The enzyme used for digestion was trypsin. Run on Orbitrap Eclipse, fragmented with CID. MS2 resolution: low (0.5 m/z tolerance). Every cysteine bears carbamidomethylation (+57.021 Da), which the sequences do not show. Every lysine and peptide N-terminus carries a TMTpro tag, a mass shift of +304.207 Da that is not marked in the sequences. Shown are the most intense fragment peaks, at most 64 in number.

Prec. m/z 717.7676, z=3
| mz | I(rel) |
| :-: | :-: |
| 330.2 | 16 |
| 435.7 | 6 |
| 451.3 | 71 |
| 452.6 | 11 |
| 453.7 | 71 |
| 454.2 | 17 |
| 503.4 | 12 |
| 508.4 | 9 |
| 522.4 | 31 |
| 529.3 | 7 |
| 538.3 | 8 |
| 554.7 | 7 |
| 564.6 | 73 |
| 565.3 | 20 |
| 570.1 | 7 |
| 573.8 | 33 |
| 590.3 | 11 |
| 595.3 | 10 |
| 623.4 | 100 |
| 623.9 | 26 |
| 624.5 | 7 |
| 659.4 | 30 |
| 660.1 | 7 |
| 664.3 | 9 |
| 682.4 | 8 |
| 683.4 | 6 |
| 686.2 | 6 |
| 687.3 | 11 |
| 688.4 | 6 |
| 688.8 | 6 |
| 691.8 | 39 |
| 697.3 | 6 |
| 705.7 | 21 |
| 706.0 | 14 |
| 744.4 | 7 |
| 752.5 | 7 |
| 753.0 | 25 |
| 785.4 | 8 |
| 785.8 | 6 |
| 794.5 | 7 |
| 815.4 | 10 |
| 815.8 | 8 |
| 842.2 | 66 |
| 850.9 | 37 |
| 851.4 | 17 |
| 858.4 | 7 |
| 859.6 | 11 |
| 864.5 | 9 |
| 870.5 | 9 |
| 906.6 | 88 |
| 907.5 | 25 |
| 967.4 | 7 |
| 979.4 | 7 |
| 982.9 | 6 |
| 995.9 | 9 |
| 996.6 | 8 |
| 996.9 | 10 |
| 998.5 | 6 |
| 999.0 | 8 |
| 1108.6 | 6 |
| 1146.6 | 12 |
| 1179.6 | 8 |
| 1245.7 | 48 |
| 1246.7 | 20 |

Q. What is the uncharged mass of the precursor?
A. Applying (m/z − 1.00728) × 3 yields 2150.281 Da.

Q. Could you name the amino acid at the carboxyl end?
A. K, lysine.

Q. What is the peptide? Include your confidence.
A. {"LLELTNSAVPGSTIK": 0.99}

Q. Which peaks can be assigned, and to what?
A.
- 451.3: y1
- 453.7: y6²⁺
- 503.4: a2 or y7²⁺
- 529.3: b7-H2O²⁺
- 538.3: b7²⁺
- 573.8: b8²⁺
- 623.4: b9²⁺
- 752.5: y4
- 794.5: b13²⁺
- 842.2: b14-H2O²⁺
- 850.9: b14²⁺
- 906.6: y6
- 907.5: y6 isotope
- 1146.6: b8
- 1245.7: b9
- 1246.7: b9 isotope